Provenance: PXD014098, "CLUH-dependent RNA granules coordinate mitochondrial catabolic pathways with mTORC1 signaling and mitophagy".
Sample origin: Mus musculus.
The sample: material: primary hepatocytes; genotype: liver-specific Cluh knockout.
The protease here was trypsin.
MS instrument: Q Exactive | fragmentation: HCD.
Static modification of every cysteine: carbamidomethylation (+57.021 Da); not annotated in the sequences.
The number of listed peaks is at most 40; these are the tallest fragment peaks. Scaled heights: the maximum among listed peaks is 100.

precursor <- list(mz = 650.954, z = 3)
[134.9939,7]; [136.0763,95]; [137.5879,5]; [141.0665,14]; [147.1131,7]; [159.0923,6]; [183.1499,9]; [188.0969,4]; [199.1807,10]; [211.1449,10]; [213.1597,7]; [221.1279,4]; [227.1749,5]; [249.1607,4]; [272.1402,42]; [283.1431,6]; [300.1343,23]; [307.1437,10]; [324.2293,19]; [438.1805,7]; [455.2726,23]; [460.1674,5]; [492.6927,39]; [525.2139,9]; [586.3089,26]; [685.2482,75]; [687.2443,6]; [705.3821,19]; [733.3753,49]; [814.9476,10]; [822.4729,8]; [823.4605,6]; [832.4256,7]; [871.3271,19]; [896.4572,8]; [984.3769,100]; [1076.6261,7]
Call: PLLMMFYAP(+15.99)WCSMCK 90% or PLLMMFYAPW(+15.99)CSMCK 10%
Modifications: oxidation on P9; Theoretical neutral mass: 1949.8370 Da; Matched intensity: 86%; Bond coverage: 12 of 14; Organism: Mus musculus; Observed mass: 1949.840 Da
Assignments for the first candidate:
imm. Y 136.0763
y1 147.1131
imm. W 159.0923
a2 183.1499
LL-CO internal 199.1807
b2 211.1449
LL internal 227.1749
P(+15.99)W-CO internal 272.1402
P(+15.99)W internal 300.1343
y2 307.1437
b3 324.2293
y3 438.1805
b4 455.2726
P(+15.99)WC internal 460.1674
y7++ 492.6927
y4 525.2139
b5 586.3089
y5 685.2482
a6 705.3821
b6 733.3753
y6 871.3271
y7 984.3769